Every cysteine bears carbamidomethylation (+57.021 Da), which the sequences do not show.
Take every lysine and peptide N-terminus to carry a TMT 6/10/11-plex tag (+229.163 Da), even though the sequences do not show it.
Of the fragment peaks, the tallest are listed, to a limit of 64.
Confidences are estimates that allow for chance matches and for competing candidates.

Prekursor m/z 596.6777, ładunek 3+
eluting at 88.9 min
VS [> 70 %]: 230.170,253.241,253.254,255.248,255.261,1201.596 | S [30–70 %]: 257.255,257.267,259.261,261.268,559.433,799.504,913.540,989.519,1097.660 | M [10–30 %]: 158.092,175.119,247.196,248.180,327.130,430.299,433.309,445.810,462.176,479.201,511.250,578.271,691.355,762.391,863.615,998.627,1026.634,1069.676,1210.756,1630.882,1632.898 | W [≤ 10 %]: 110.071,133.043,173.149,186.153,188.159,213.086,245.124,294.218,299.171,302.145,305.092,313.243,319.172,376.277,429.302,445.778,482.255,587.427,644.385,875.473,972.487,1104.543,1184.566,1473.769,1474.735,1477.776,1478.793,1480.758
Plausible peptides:
1) KPDNLAIVCGSR - 99%
Modified residues: only the fixed ones; Formula: C71[13C]8H136N20[15N]2O22S; Monoisotopic mass: 1787.0129 Da; Matched intensity: 45%; Bond coverage: 10 of 11
Peak annotations:
mz,ion
175.119,y(1)+ +R
319.172,y(3)+ +GS
479.201,y(4)+ +C
578.271,y(5)+ +V
691.355,y(6)+ +I
762.391,y(7)+ +A
875.473,y(8)+ +L
989.519,y(9)+ +N
1104.543,y(10)+ +D
1201.596,y(11)+ +P
587.427,b(1)+ +K
294.218,b(1)++
799.504,b(3)+ +PD
913.540,b(4)+ +N
1026.634,b(5)+ +L
1097.660,b(6)+ +A
1210.756,b(7)+ +I
158.092,y(1)-NH3+
245.124,y(2)-NH3+
302.145,y(3)-NH3+
462.176,y(4)-NH3+
972.487,y(9)-NH3+
1184.566,y(11)-NH3+
559.433,a(1)+
1069.676,a(6)+
299.171,internal NLA
305.092,internal CGS
327.130,internal PDN
511.250,internal PDNLA
133.043,Imm-C(cam)
230.170,tag ion

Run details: This sample is of Mytilus galloprovincialis origin. Recorded for this sample: material: oocytes; multiplexed conditions: seawater control, DMSO 1.5 M, ethylene glycol 1.5 M, each cryoprotectant with flash freezing or monitored slow freezing; fraction: 7. Proteins were subjected to digestion with trypsin. Which instrument? LTQ Orbitrap Elite.